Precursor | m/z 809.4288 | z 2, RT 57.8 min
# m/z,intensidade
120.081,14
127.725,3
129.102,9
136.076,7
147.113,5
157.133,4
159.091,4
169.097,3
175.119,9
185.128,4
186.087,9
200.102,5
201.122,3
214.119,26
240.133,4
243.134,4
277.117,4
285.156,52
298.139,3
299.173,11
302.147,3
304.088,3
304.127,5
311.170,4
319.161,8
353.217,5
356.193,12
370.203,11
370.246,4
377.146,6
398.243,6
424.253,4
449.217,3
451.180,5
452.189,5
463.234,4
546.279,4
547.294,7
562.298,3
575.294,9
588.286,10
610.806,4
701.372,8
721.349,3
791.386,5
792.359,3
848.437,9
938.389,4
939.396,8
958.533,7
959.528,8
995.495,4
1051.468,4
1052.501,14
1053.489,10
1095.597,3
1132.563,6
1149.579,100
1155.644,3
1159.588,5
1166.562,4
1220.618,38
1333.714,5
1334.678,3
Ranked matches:
* VNAIAPGFFIGNQNR: confident, 99%
Modified residues: none
Formula: C73H112N22O20
Intensity explained: 60%
Bond coverage: 8 of 14
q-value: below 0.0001
Marked peaks: {"120.081": "imm(F)", "157.133": "int. AI-CO", "169.097": "int. AP", "175.119": "y1", "185.128": "int. AI", "186.087": "int. NA", "214.119": "b2", "285.156": "b3", "299.173": "int. NAI", "302.147": "int. PGF", "353.217": "int. AIAP", "370.246": "a4", "398.243": "b4", "449.217": "int. PGFF", "575.294": "y10 2+", "588.286": "y5", "701.372": "y6", "848.437": "y7", "1132.563": "y10-NH3", "1149.579": "y10", "1220.618": "y11", "1333.714": "y12"}

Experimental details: Sample organism: Maribacter sp. MAR_2009_72. The sample: strain: MAR_2009_72 (DSM 29384); material: cells; medium: HaHa_100V with 0.3 g/L casamino acids; treatment: galactose; dose: 2 g/L; time: harvest at OD600 0.25. Proteolysis: trypsin. MS2 spectra: HCD, acquired on Q Exactive HF.